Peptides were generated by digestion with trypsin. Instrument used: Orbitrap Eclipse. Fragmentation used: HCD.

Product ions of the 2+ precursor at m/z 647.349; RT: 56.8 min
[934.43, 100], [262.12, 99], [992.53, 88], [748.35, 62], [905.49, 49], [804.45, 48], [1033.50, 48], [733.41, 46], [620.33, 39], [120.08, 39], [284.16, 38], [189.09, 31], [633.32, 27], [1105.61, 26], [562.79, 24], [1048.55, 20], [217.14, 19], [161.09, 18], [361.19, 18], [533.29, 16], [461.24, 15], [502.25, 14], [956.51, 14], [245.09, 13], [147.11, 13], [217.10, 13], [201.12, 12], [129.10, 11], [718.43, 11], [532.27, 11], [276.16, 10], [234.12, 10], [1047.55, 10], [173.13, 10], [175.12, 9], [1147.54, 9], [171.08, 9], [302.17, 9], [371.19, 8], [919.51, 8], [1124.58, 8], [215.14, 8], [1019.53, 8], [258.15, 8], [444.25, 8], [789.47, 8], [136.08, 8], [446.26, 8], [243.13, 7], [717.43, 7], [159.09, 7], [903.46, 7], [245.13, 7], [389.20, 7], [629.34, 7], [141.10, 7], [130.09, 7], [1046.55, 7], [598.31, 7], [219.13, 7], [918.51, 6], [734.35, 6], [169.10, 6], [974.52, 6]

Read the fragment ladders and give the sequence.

A neutral mass of 1292.683 Da follows from the precursor at m/z 647.349 with charge 2+.

y series, read from the C-terminus, starting from water plus a proton (19.018):
y1 147.11: +128.09 = K
y2 276.16: +129.05 = E
y4 446.26: +170.10 = possibly A + V, or G + L/I (order not shown)
y5 533.29: +87.03 = S
y6 620.33: +87.04 = S
y7 733.41: +113.08 = L/I
y8 804.45: +71.04 = A
y9 905.49: +101.04 = T
y10 992.53: +87.04 = S
y11 1105.61: +113.08 = L/I
From the last y ion to the whole peptide (MH+): 188.08 = possibly G + M, or S + T (order not shown)

For the b series, read from the N-terminus and start from a proton (1.007):
b2 189.09: +188.08 = possibly S + T (order not shown)
b3 302.17: +113.08 = L/I
b4 389.20: +87.03 = S

Sequence with mass gaps: [188.08 Da]LSTALSS[170.10 Da]EK. Any L could be I.

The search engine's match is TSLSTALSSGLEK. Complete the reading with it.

Gap 188.08 -> TS (188.080)
Gap 170.10 -> GL (170.106)
The whole peptide comes to 1292.682 Da, against 1292.683 measured.

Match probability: 99%
Fragment ions: 147.11 y1, 276.16 y2, 446.26 y4, 533.29 y5, 620.33 y6, 733.41 y7, 804.45 y8, 905.49 y9, 992.53 y10, 1105.61 y11, 189.09 b2, 302.17 b3, 389.20 b4, 129.10 y1-H2O, 130.09 y1-NH3, 258.15 y2-H2O, 444.25 y9-H2O²⁺, 974.52 y10-H2O, 171.08 b2-H2O, 284.16 b3-H2O, 371.19 b4-H2O, 161.09 a2
Probably mixed in: FNVWDTAGQEK/2 at m/z 647.81, with 262.12 b2, 361.19 b3, 461.24 y4, 532.27 y5, 633.32 y6, 748.35 y7, 934.43 y8, 1033.50 y9, 1147.54 y10